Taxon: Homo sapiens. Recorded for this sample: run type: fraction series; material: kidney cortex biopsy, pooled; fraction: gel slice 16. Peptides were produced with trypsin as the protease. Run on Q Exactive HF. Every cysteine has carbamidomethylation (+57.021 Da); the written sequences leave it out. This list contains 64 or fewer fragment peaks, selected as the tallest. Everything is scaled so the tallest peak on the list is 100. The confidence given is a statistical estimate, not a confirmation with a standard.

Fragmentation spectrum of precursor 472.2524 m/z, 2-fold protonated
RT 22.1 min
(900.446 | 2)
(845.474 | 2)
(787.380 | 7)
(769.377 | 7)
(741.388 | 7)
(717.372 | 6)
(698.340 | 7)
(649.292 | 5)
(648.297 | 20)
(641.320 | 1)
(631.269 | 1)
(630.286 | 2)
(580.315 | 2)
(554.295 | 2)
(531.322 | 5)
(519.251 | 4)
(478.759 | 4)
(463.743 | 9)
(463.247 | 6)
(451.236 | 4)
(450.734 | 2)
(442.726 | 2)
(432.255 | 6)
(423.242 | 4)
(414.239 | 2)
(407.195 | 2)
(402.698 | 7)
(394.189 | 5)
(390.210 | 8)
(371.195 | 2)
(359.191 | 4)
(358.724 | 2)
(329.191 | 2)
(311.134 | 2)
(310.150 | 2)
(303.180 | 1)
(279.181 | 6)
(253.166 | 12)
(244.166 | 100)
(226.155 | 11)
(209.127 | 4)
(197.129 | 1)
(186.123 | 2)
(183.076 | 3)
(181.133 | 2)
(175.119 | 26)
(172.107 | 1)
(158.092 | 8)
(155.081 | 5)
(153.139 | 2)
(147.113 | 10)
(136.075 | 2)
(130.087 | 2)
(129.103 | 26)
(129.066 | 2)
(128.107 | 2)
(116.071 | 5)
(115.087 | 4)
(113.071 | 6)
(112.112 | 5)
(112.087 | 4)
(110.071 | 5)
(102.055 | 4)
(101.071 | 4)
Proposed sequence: (+26)-IREESGAR (likely, 80%); else another sequence or form (unlikely, 20%)
Ion assignments:
175.119  y1
303.180  y3
390.210  y4
519.251  y5
648.297  y6
402.698  y7++
554.295  b4
641.320  b5
698.340  b6
769.377  b7
158.092  y1-NH3
630.286  y6-H2O
631.269  y6-NH3
787.380  y7-NH3
394.189  y7-NH3++
279.181  b2-NH3
112.112  a1
741.388  a7
463.247  precursor-H2O++
463.743  precursor-NH3++
102.055  imm E
112.087  imm R-NH3